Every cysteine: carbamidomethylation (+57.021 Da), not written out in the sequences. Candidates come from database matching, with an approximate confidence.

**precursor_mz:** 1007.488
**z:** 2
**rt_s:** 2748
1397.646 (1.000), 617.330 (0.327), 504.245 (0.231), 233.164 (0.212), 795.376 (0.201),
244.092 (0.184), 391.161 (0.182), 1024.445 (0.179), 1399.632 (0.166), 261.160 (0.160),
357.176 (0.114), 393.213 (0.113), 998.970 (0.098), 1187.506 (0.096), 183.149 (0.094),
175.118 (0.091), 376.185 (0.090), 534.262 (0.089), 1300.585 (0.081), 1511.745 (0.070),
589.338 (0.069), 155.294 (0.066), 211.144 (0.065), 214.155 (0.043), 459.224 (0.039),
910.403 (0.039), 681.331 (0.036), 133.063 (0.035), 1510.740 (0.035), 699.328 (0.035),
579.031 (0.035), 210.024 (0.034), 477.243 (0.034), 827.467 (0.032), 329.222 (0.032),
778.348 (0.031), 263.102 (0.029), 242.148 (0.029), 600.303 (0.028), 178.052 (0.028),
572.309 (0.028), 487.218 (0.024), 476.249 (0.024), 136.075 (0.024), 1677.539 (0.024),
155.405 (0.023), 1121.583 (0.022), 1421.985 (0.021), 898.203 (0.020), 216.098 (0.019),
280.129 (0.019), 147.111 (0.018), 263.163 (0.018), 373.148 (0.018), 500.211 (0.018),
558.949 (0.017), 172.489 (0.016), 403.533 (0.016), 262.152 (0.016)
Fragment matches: y1 +R 175.118, y2 +S 262.152, y4 +SQ 477.243, y5 +G 534.262, y6 +F 681.331, y7 +N 795.376, y8 +D 910.403, y9 +N 1024.445, y10 +Y 1187.506, y11 +L 1300.585, y12 +P 1397.646, y12 2+ 699.328, y13 +L 1510.740, b2 +IF 261.160, b3 +D 376.185, b4 +Q 504.245, b5 +L 617.330, b7 +PL 827.467, y7-NH3 778.348, b4-NH3 487.218, b5-NH3 600.303, a2 233.164, a4 476.249, a5 589.338, precursor-NH3 2+ 998.970, internal-LP-CO 183.149, internal-LP 211.144, internal-QL-CO 214.155, internal-SQ 216.098, internal-QL 242.148, internal-DQ 244.092, internal-FD 263.102, internal-DQL 357.176, internal-FDQ 391.161, imm(Y) 136.075
Interpretation: IFDQLPLYNDNFGSQSR (confidence 0.99)
Modified residues: none | Formula: C90H132N24O29 | Calculated mass: 2012.9592 Da | Share of listed intensity explained: 82% | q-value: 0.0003 | Source protein: Protein psiM (psiM, Q54P69) | Location: 36-52 | Order not shown by the fragments: I1-F2, S14-Q15

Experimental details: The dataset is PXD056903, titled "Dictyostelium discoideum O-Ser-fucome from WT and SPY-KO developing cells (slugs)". This sample is of Dictyostelium discoideum origin. Experimental condition: strain: AX3; genotype: wild type; treatment: immunoprecipitation with anti-O-Ser-fucose antibody; extract: anti-FOS immunoprecipitate. The protease used was trypsin. Fragmentation was carried out by HCD, with Q Exactive Plus as the instrument.